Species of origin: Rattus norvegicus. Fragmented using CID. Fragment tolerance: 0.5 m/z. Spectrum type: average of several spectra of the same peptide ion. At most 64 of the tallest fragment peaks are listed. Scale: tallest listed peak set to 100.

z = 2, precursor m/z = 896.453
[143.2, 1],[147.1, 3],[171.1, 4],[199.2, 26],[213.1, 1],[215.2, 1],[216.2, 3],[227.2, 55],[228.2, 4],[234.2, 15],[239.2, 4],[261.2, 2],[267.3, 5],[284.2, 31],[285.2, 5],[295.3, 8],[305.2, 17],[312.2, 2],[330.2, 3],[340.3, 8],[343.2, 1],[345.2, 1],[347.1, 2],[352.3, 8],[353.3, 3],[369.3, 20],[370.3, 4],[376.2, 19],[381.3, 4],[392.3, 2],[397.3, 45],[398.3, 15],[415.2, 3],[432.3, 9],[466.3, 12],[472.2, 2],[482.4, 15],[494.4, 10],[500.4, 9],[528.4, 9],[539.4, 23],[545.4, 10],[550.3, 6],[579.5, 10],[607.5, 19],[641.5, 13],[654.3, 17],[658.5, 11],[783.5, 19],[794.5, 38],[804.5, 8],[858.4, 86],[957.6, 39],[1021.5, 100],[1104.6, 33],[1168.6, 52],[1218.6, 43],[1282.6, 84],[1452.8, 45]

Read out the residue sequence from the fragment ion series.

The 2+ precursor at m/z 896.453 corresponds to a neutral mass of 1790.891 Da.

The y ladder begins at 19.018 (water plus a proton) and is read from the C-terminus:
y1 147.1: +128.1 = K/Q
y2 234.2: +87.1 = S
y3 305.2: +71.0 = A
y4 376.2: +71.0 = A
y5 539.4: +163.2 = Y
y6 654.3: +114.9 = D
y8 858.4: +204.1 = a gap consistent with C + T, or F + G, or G + M(+15.99)
y9 1021.5: +163.1 = Y
y10 1168.6: +147.1 = F
y11 1282.6: +114.0 = N
y13 1452.8: +170.2 = a gap consistent with A + V, or G + L/I
From: last y ion; to: whole peptide (MH+); difference: 339.1 = a stretch that the mass alone does not identify

b-ion series, N-terminus onward, starting at 1.007 (a proton):
b2 227.2: +226.2 = a gap consistent with E + P, or L/I + L/I
b3 340.3: +113.1 = L/I
b4 397.3: +57.0 = G

Joining the ladders at b 397.3 and y 1282.6: 113.0 = L/I

What the steps support is [gap 226.2]LGLNFY[gap 204.1]DYAAS(K/Q); they leave the rest open. Read L as L or I.

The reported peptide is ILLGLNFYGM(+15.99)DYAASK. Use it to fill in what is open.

- IL: calculated 226.168, observed 226.2
- GM(+15.99): calculated 204.057, observed 204.1
Whole peptide: calculated 1790.891 Da, measured 1790.891.

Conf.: confident, 99%
Fragment matches: 147.1 = y1+, 234.2 = y2+, 305.2 = y3+, 376.2 = y4+, 539.4 = y5+, 654.3 = y6+, 858.4 = y8+, 1021.5 = y9+, 1168.6 = y10+, 1282.6 = y11+, 1452.8 = y13+, 227.2 = b2+, 340.3 = b3+, 397.3 = b4+, 216.2 = y2-H2O+, 607.5 = b6-NH3+, 199.2 = a2+, 312.2 = a3+, 369.3 = a4+, 482.4 = a5+, 783.5 = y14++ or y7-H2O+, 398.3 = b4+ isotope